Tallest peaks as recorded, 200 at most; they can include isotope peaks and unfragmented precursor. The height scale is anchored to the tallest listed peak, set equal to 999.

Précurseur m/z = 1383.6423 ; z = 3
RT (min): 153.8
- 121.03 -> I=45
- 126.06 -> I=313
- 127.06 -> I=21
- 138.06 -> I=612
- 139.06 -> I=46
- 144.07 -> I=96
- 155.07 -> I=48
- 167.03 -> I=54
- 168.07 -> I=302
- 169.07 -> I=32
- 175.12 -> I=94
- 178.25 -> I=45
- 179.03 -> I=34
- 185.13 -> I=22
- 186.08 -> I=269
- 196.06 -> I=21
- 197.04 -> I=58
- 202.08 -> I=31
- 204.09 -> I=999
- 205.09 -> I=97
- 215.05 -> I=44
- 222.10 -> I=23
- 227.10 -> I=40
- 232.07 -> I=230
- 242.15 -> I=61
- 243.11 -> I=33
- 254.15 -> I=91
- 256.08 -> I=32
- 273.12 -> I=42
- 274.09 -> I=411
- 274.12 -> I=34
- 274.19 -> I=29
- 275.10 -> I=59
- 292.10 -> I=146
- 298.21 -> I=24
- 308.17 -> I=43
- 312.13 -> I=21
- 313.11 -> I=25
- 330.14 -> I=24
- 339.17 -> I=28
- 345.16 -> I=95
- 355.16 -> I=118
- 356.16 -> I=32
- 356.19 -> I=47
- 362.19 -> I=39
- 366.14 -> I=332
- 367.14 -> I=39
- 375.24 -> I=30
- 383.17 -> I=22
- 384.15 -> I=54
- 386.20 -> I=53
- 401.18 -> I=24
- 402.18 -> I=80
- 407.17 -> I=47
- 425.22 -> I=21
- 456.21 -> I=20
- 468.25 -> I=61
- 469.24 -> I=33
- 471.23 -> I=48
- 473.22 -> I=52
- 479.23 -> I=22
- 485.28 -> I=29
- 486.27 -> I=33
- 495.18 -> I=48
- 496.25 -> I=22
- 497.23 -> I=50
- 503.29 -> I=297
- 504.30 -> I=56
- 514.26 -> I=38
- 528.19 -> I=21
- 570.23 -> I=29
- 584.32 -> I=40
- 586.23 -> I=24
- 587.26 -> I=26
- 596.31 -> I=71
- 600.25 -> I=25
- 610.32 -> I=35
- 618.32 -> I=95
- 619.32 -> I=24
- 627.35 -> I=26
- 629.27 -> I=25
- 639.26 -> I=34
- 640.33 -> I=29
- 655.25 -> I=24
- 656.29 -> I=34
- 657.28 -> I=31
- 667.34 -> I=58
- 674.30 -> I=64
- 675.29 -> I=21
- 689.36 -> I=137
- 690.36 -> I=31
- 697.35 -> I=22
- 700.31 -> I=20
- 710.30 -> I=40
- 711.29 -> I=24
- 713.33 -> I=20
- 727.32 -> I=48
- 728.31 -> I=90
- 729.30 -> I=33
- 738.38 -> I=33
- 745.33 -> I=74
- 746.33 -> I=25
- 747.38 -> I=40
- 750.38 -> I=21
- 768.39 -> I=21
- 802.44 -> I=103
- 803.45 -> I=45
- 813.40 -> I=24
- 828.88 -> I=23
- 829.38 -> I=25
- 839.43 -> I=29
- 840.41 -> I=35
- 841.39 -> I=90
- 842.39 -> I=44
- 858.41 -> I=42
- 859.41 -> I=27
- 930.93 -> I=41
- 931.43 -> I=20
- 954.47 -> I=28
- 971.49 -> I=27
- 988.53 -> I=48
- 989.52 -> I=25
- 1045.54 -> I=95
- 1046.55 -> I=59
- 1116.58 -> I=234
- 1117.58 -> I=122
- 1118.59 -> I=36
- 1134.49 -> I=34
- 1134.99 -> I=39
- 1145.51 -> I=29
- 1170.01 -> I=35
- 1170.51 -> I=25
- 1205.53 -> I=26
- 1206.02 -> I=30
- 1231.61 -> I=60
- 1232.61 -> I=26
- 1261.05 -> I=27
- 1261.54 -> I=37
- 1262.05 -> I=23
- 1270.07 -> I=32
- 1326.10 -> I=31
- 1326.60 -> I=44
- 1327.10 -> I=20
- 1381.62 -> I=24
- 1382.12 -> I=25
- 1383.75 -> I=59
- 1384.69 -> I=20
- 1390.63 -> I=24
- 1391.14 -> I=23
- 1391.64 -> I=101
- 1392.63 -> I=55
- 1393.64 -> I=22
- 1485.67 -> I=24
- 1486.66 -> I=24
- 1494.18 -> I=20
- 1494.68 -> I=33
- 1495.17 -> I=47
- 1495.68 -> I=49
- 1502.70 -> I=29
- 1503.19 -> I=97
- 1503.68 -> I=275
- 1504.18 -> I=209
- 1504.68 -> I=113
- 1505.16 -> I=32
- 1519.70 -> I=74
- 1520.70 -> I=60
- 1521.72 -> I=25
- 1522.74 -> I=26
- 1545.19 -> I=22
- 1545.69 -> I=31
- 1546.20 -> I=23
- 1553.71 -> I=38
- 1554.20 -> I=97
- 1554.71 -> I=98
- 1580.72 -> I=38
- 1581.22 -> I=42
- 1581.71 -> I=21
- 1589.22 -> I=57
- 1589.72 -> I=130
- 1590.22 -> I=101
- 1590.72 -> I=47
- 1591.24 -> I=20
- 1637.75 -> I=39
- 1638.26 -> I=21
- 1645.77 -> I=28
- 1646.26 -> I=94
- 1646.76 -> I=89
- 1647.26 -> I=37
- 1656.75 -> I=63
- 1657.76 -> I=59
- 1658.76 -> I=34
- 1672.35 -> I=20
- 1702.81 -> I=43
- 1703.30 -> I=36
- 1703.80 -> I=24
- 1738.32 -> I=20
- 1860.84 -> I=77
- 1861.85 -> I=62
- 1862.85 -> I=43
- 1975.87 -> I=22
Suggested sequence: AC[+57.0215]LQNSAIIATPEQ[+0.9840]LQAAYEDGFHQC[+57.0215]DAGWLADQTVR
How sure: 70%
Lower-ranked matches: AC[+57.0215]LQNSAIIATPEQLQ[+0.9840]AAYEDGFHQC[+57.0215]DAGWLADQTVR (15%)
Species: Homo sapiens | Neutral mass: 4147.905 Da
Fragment ions, assuming the first:
mz,ion
175.12,y1+
232.07,b2+
273.12,int. NSA
274.19,y2+
298.21,int. AII
312.13,int. QNS-H2O
330.14,int. QNS
345.16,b3+
356.19,int. LQN
375.24,y3+
386.20,int. NSAI
401.18,int. QNSA
402.18,int. C[+57.0215]LQ
473.22,b4+
486.27,y4-NH3+
503.29,y4+
504.30,y4+ M+1
514.26,y9-H2O++
570.23,b5-NH3+
587.26,b5+
618.32,y5+
619.32,y5+ M+1
656.29,b6-H2O+
674.30,b6+
675.29,b6+ M+1
689.36,y6+
690.36,y6+ M+1
727.32,b7-H2O+
728.31,b7-NH3+
729.30,b7-NH3+ M+1
745.33,b7+
746.33,b7+ M+1
802.44,y7+
803.45,y7+ M+1
828.88,y14++
829.38,y14++ M+1
840.41,b8-H2O+
841.39,b8-NH3+
842.39,b8-NH3+ M+1
858.41,b8+
859.41,b8+ M+1
930.93,y16++
931.43,y16++ M+1
954.47,b9-NH3+
971.49,b9+
988.53,y8+
989.52,y8+ M+1
1045.54,y9+
1046.55,y9+ M+1
1116.58,y10+
1117.58,y10+ M+1
1118.59,y10+ M+2
1134.49,y19++
1134.99,y19++ M+1
1170.01,y20++
1170.51,y20++ M+1
1205.53,y21++
1206.02,y21++ M+1
1231.61,y11+
1232.61,y11+ M+1
1261.05,y22-NH3++
1261.54,y22-NH3++ M+1
1262.05,y22-NH3++ M+2
1326.10,y23++
1326.60,y23++ M+1
1327.10,y23++ M+2
1381.62,y24-H2O++
1382.12,y24-H2O++ M+1
1390.63,y24++
1391.14,y24++ M+1
1391.64,y12+
1392.63,y12+ M+1
1393.64,y12+ M+2
1503.68,y26++
1504.18,y26++ M+1
1504.68,y26++ M+2
1519.70,y13+
1520.70,y13+ M+1
1521.72,y13+ M+2
1545.19,y27-H2O++
1545.69,y27-H2O++ M+1
1546.20,y27-H2O++ M+2
1554.20,y27++
1554.71,y27++ M+1
1580.72,y28-H2O++
1581.22,y28-H2O++ M+1
1581.71,y28-H2O++ M+2
1589.72,y28++
1590.22,y28++ M+1
1590.72,y28++ M+2
1591.24,y28++ M+3
1637.75,y29-NH3++
1638.26,y29-NH3++ M+1
1646.26,y29++
1646.76,y29++ M+1
1647.26,y29++ M+2
1656.75,y14+
1657.76,y14+ M+1
1658.76,y14+ M+2
1702.81,y30++
1703.30,y30++ M+1
1703.80,y30++ M+2
1738.32,y31++
1860.84,y16+
1861.85,y16+ M+1
1862.85,y16+ M+2
1975.87,y17+

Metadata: The biological source of the sample is Homo sapiens. Sample details: material: intervertebral disc; extract: 4M guanidine hydrochloride extract, tryptic peptides; fraction: high pH reversed-phase fraction 2. The enzyme used for digestion was trypsin. Instrument = Orbitrap Fusion Lumos; fragmentation = HCD.